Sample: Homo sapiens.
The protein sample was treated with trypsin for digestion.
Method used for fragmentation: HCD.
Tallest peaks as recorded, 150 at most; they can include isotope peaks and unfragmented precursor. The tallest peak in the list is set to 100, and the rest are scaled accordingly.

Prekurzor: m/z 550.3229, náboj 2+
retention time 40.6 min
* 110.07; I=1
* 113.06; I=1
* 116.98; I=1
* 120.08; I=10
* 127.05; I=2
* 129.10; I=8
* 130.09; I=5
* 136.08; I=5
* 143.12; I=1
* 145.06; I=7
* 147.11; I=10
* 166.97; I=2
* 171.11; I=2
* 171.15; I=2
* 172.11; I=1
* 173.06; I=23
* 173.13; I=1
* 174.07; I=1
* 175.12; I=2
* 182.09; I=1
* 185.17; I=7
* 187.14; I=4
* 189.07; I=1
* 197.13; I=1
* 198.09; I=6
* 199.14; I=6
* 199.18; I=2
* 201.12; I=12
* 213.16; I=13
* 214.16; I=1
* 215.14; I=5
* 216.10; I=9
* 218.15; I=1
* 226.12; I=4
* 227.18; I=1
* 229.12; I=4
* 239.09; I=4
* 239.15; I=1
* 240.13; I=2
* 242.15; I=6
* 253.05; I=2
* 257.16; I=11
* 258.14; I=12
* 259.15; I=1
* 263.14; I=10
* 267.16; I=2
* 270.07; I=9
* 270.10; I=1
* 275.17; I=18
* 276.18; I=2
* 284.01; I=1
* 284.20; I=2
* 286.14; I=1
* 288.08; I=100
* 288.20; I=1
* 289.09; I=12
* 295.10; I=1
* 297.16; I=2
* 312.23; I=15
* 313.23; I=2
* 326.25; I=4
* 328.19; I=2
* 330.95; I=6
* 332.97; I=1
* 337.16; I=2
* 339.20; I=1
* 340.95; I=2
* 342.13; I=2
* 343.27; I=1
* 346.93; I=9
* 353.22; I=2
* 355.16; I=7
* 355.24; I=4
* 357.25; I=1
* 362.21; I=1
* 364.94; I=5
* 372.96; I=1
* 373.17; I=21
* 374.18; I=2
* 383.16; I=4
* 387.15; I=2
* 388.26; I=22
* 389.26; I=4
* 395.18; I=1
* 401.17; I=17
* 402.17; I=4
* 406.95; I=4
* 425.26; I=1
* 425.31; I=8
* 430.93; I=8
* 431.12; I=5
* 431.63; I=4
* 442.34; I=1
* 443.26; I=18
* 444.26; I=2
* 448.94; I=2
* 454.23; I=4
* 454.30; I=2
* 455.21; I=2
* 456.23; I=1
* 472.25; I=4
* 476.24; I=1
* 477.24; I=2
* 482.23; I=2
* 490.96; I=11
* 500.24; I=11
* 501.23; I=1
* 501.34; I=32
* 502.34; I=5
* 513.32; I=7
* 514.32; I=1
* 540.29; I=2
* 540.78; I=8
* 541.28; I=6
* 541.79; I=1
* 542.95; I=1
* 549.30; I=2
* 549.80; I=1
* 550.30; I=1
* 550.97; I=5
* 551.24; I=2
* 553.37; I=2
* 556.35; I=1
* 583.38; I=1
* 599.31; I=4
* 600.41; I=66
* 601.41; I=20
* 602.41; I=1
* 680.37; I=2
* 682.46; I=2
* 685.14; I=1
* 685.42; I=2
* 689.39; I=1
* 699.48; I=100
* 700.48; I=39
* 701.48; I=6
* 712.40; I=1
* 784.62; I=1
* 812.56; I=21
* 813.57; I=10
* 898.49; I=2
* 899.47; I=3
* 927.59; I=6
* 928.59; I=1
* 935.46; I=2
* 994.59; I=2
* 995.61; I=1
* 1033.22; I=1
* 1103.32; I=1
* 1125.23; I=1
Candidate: DGDIVVLLQK
Certainty: high
Modified residues: none | Calculated monoisotopic mass: 1098.6285 Da | Precursor error: +2.5 ppm | Source protein: Protein DDI1 homolog 1 (DDI1, Q8WTU0) | Organism: Homo sapiens
Explained peaks: 147.11 y1, 275.17 y2, 388.26 y3, 501.34 y4, 600.41 y5, 699.48 y6, 812.56 y7, 927.59 y8, 173.06 b2, 288.08 b3, 401.17 b4, 500.24 b5, 599.31 b6, 712.40 b7, 129.10 y1-H2O, 130.09 y1-NH3, 257.16 y2-H2O, 258.14 y2-NH3, 270.07 b3-H2O, 383.16 b4-H2O, 482.23 b5-H2O, 145.06 a2, 373.17 a4, 171.15 int(VV-CO), 185.17 int(IV-CO), 199.14 int(VV), 199.18 int(LL-CO), 201.12 int(DI-CO), 213.16 int(IV), 227.18 int(LL), 229.12 int(DI), 242.15 int(LQ), 286.14 int(GDI), 312.23 int(IVV), 326.25 int(VLL), 328.19 int(DIV), 355.24 int(LLQ), 425.31 int(IVVL), 214.16 int(IV) 13C, 259.15 y2-NH3 13C, 276.18 y2 13C, 289.09 b3 13C, 313.23 int(IVV) 13C, 374.18 a4 13C, 389.26 y3 13C, 402.17 b4 13C, 502.34 y4 13C, 601.41 y5 13C, 602.41 y5 13C2, 700.48 y6 13C, 701.48 y6 13C2, 813.57 y7 13C, 928.59 y8 13C